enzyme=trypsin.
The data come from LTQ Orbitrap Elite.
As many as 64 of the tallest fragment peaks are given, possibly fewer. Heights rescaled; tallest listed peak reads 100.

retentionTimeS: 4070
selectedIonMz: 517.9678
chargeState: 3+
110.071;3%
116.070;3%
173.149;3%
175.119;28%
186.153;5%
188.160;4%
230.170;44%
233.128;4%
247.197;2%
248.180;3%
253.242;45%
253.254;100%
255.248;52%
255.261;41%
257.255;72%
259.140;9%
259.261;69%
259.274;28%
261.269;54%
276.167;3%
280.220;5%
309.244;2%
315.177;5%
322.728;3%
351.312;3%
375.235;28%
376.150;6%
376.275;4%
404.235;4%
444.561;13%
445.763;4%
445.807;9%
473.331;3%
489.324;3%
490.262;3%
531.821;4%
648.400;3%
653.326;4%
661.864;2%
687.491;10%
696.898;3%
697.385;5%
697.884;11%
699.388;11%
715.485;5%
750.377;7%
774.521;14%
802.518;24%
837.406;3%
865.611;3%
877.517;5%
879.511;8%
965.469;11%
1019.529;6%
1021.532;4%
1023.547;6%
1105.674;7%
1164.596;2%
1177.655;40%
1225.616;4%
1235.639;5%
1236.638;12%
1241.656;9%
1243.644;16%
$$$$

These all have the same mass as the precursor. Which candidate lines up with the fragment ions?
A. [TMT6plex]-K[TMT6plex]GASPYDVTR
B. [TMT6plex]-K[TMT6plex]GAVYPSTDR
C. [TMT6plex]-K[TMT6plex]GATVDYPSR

Selected: A, [TMT6plex]-K[TMT6plex]GASPYDVTR. Matches (b and y ions) = 13 for A, 5 for B and 5 for C.

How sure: firm
What each peak is:
175.119 → y1+ +R
276.167 → y2+ +T
375.235 → y3+ +V
490.262 → y4+ +D
653.326 → y5+ +Y
750.377 → y6+ +P
837.406 → y7+ +S
965.469 → y9+ +GA
322.728 → b2++ +[TMT6plex]-K[TMT6plex]G
715.485 → b3+ +A
802.518 → b4+ +S
531.821 → b6++ +PY
1177.655 → b7+ +D
259.140 → y2-NH3+
687.491 → a3+
774.521 → a4+
376.150 → int. PYD
230.170 → tag ion